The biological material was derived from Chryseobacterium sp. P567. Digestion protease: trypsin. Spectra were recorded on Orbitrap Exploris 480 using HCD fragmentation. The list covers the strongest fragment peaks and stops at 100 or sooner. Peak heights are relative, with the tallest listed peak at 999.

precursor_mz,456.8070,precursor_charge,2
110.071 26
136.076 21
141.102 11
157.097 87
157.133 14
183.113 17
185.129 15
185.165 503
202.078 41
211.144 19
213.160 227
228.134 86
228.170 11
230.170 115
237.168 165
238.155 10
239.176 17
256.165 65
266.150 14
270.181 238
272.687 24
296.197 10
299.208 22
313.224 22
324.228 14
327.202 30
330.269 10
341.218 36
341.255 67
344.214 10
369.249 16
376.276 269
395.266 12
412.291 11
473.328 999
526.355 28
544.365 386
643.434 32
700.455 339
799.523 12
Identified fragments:
ion	m/z
y(1) +K[+229.1629]	376.28
y(2) +P	473.33
y(3) +A	544.37
y(4) +V	643.43
y(5) +G	700.46
y(6) +V	799.52
b(2) +LV	213.16
b(3) +G	270.18
b(4) +V	369.25
y(3)-H2O	526.36
a(2)	185.17
a(4)	341.26
int VG	157.10
int GVA	228.13
int VGV	256.17
int VGVA	327.20
cleaved tag	230.17
Assignment: LVGVAPK[+229.1629] [0.99]
Elemental formula: C40[13C]4H78N9[15N]O10
Mass error: -1.4 ppm
Intensity explained: 86%
Cleavages seen: 6 of 6
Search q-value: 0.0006